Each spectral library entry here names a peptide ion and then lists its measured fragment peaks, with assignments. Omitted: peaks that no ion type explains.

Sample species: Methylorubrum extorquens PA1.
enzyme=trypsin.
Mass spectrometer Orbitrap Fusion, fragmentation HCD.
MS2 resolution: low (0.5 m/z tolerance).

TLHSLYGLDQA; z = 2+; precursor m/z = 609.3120
```
110.2 [0.104] immonium H
136.2 [0.243] immonium Y
187.2 [0.119] a2
197.1 [0.151] b2-H2O
200.1 [0.625] y2-H2O
201.1 [1.000] y2-NH3
215.1 [0.111] b2
218.1 [0.321] y2
333.1 [0.105] y3
352.2 [0.408] b3
439.2 [0.222] b4
501.0 [0.837] b9 2+
600.6 [0.143] precursor-H2O 2+
666.3 [0.100] y6
687.4 [0.124] a6
697.4 [0.151] b6-H2O
698.4 [0.089] b6-H2O M+1
715.5 [0.505] b6
716.3 [0.088] b6 M+1
754.5 [0.251] b7-H2O
772.5 [0.767] b7
773.5 [0.158] b7 M+1
867.6 [0.290] b8-H2O
868.6 [0.120] b8-H2O M+1
885.6 [0.711] b8
886.6 [0.137] b8 M+1
1000.6 [0.153] b9
1001.6 [0.083] b9 M+1
```
Estimated confidence: 99%

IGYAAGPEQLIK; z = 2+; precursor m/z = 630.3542
```
136.2 [1.000] immonium Y
143.2 [0.124] a2
147.2 [0.165] y1
171.1 [0.082] b2
334.1 [0.344] b3
377.2 [0.183] a4
405.4 [0.117] b4
448.3 [0.116] a5
621.7 [0.146] precursor-H2O 2+
709.4 [0.029] y6-H2O
727.5 [0.240] y6
784.5 [0.688] y7
785.6 [0.291] y7 M+1
855.6 [0.988] y8
856.6 [0.154] y8 M+1
926.7 [0.347] y9
927.6 [0.117] y9 M+1
1089.7 [0.063] y10
1146.7 [0.216] y11
1147.6 [0.049] y11 M+1
```
Estimated confidence: 99%

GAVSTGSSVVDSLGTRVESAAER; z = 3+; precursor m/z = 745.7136
```
129.2 [0.063] b2
175.1 [0.053] y1
228.2 [0.113] b3
315.2 [0.064] b4
638.6 [0.443] y12 2+
696.0 [0.127] y13 2+
703.5 [0.108] y21 3+
795.2 [0.254] y15 2+
838.7 [0.321] y16 2+
882.3 [0.359] y17 2+
910.8 [1.000] y18 2+
961.3 [0.458] y19 2+
966.3 [0.081] b21 2+
1004.8 [0.900] y20 2+
```
Estimated confidence: 99%